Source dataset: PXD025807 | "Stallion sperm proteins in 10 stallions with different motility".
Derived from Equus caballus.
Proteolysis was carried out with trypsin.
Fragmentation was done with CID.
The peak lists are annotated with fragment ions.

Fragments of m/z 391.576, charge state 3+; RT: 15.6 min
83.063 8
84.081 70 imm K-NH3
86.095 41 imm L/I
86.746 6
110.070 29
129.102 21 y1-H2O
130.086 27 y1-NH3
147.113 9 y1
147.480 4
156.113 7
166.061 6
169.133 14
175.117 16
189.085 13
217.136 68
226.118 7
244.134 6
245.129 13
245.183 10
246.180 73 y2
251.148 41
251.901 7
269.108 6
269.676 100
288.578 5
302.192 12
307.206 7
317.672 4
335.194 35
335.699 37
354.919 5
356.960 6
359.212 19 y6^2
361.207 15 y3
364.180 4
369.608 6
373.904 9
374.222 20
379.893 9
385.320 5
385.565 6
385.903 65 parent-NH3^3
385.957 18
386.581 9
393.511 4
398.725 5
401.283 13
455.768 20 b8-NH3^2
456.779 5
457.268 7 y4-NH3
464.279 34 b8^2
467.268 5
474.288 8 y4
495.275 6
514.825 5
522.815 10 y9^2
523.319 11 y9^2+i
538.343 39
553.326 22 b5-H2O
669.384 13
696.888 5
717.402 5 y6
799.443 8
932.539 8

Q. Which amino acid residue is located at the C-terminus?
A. It is lysine (K).

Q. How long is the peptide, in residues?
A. Residue count: 10.

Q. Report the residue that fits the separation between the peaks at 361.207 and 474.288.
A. It works out to 113.081, which fits leucine or isoleucine (L/I) (residue mass 113.084).

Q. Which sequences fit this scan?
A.
1) KLTLDKLDVK (99%)